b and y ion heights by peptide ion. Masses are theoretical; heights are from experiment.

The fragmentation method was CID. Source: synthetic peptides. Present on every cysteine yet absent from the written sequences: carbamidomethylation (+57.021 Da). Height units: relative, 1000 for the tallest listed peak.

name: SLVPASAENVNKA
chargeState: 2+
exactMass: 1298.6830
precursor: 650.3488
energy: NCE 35
moz: [201.123, 300.192, 332.193, 397.245, 431.261, 468.282, 500.757, 545.304, 550.291, 555.314, 605.825, 606.833, 626.351, 674.347, 745.384, 755.393, 832.416, 869.436, 903.453, 968.505, 1000.506, 1082.548, 1099.574]
intensity: [60, 140, 30, 10, 10, 20, 1000, 30, 240, 30, 120, 100, 30, 20, 40, 20, 60, 10, 30, 50, 690, 50, 30]
annotation: ["b_2", "b_3", "y_3", "b_4", "y_4", "b_5", "y_10^2", "y_5", "y_11^2", "b_6", "b_12^2", "y_12^2", "b_7", "y_6", "y_7", "b_8", "y_8", "b_9", "y_9", "b_10", "y_10", "b_11", "y_11"]

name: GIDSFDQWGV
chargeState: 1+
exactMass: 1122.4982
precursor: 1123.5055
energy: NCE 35
moz: [489.246, 520.240, 604.273, 635.267, 751.341, 763.326, 838.373, 949.405, 953.400, 1006.427, 1066.484]
intensity: [30, 20, 40, 40, 20, 210, 70, 1000, 110, 300, 20]
annotation: ["y_4", "b_5", "y_5", "b_6", "y_6", "b_7", "y_7", "b_8", "y_8", "b_9", "y_9"]

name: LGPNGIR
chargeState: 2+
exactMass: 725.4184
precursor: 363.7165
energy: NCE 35
moz: [171.113, 175.119, 278.664, 288.203, 307.174, 345.224, 382.208, 459.267, 552.314, 556.320, 613.342]
intensity: [60, 90, 1000, 80, 90, 90, 10, 30, 40, 160, 120]
annotation: ["b_2", "y_1", "y_5^2", "y_2", "y_6^2", "y_3", "b_4", "y_4", "b_6", "y_5", "y_6"]

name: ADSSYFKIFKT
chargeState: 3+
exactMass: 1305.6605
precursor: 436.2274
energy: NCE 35
moz: [187.071, 254.660, 274.103, 318.708, 392.242, 395.229, 473.773, 508.313, 517.289, 560.805, 594.308, 618.319]
intensity: [180, 10, 10, 40, 40, 40, 140, 30, 100, 1000, 20, 360]
annotation: ["b_2", "y_4^2", "b_3", "y_5^2", "y_6^2", "y_3", "y_7^2", "y_4", "y_8^2", "y_9^2", "b_10^2", "y_10^2"]

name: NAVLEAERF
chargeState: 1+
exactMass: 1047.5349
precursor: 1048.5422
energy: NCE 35
moz: [322.187, 398.240, 451.230, 522.267, 527.282, 598.320, 651.310, 727.362, 764.394, 863.462, 883.463, 934.499]
intensity: [170, 70, 40, 420, 100, 60, 50, 160, 60, 100, 1000, 60]
annotation: ["y_2", "b_4", "y_3", "y_4", "b_5", "b_6", "y_5", "b_7", "y_6", "y_7", "b_8", "y_8"]